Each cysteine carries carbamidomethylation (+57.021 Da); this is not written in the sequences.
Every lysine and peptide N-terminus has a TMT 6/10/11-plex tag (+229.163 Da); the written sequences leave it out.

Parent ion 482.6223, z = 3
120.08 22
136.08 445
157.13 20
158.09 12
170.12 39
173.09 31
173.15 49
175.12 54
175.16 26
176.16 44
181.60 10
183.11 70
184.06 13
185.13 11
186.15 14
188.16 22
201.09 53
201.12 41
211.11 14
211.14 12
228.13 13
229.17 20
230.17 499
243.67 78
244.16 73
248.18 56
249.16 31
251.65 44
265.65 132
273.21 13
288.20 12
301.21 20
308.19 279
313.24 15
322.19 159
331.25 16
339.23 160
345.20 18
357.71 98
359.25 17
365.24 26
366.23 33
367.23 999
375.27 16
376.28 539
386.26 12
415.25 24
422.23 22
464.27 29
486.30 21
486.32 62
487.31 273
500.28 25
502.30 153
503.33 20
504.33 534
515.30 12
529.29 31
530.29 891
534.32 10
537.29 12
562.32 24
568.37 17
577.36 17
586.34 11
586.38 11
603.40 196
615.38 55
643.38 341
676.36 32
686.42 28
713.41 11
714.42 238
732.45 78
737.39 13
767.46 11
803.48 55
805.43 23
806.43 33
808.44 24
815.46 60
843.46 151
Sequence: HYLAEVQK (prob. 0.99)
Modified residues: only the fixed ones
Error: +0.5 ppm
Explained intensity: 81%
Bond coverage: 7 of 7
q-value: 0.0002
Protein's organism: Rattus norvegicus
Observed mass: 1444.845 Da
Assigned peaks: 376.28 is y1, 504.33 is y2, 603.40 is y3, 732.45 is y4, 803.48 is y5, 367.23 is b1, 530.29 is b2, 265.65 is b2^2+, 643.38 is b3, 322.19 is b3^2+, 714.42 is b4, 357.71 is b4^2+, 843.46 is b5, 422.23 is b5^2+, 359.25 is y1-NH3, 486.32 is y2-H2O, 487.31 is y2-NH3, 244.16 is y2-NH3^2+, 586.38 is y3-NH3, 339.23 is a1, 502.30 is a2, 615.38 is a3, 686.42 is a4, 815.46 is a5, 157.13 is internal LA-CO, 173.09 is internal AE-CO, 185.13 is internal LA, 201.09 is internal AE, 228.13 is internal VQ, 136.08 is Imm-Y, 230.17 is intact tag

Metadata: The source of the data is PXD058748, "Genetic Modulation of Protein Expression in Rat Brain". Sample species: Rattus norvegicus. Sample conditions: material: whole brain. The digest was prepared with trypsin. Acquisition: HCD on Orbitrap Fusion.